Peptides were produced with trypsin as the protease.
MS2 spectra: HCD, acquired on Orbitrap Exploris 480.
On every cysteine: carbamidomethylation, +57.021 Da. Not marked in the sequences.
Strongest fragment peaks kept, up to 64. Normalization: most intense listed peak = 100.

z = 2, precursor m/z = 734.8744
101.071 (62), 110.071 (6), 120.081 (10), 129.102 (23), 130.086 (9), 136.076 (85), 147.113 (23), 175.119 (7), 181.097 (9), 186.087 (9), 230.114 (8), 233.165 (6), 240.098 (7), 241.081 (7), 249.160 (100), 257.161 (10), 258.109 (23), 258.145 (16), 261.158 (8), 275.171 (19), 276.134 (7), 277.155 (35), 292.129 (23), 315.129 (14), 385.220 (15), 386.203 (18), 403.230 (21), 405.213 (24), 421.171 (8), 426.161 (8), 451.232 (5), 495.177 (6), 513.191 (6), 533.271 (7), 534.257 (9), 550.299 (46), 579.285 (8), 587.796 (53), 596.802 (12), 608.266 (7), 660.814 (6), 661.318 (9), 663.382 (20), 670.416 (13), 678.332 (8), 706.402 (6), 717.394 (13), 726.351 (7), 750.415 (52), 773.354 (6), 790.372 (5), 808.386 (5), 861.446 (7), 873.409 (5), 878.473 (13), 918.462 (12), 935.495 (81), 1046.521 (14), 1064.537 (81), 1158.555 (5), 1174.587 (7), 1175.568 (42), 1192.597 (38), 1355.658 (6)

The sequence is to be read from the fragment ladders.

The uncharged mass of the precursor at m/z 734.8744 (2+) is 1467.734 Da.

Series: y; read from: C-terminus; start: water plus a proton (19.018):
y1 147.113: +128.095 = K
y2 275.171: +128.058 = Q
y3 403.230: +128.059 = Q
y4 550.299: +147.069 = F
y5 663.382: +113.083 = L/I
y6 750.415: +87.033 = S
y7 878.473: +128.058 = Q
y8 935.495: +57.022 = G
y9 1064.537: +129.042 = E
y10 1192.597: +128.060 = Q
y11 1355.658: +163.061 = Y
Beyond the last y ion, up to the whole peptide (MH+): 113.08 = L/I

The b ladder begins at 1.007 (a proton) and is read from the N-terminus:
b2 277.155: +276.148 = maybe L/I + Y; order not shown
b3 405.213: +128.058 = Q
b4 534.257: +129.044 = E

The matched peptide reads LYQEGQSLFQQK and has a calculated mass of 1467.736 Da. The masses do not tell L from I, so that choice is not read from the ladders.

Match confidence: confident, 99%
Peak identities:
a2 249.16
immonium Y 136.08
y9 1064.54
y8 935.50
immonium Q 101.07
y10-H2O 2+ 587.80
y6 750.42
y4 550.30
y10-NH3 1175.57
y10 1192.60
b2 277.16
b3 405.21
int(YQ) 292.13
y1 147.11
y1-H2O 129.10
int(QE) 258.11
y3 403.23
y5 663.38
y2 275.17
y3-NH3 386.20
y2-NH3 258.15
y3-H2O 385.22
y9-H2O 1046.52
int(QEG) 315.13
y7 878.47
y10 2+ 596.80
y8-NH3 918.46
immonium F 120.08
y2-H2O 257.16
y1-NH3 130.09
int(GQ) 186.09
b4 534.26
int(QE-CO) 230.11
y11 2+ 678.33
int(LF) 261.16
int(YQE) 421.17
y10-H2O 1174.59
y4-NH3 533.27
y7-NH3 861.45
int(FQ) 276.13
int(QE-H2O) 240.10
int(LF-CO) 233.17
y11 1355.66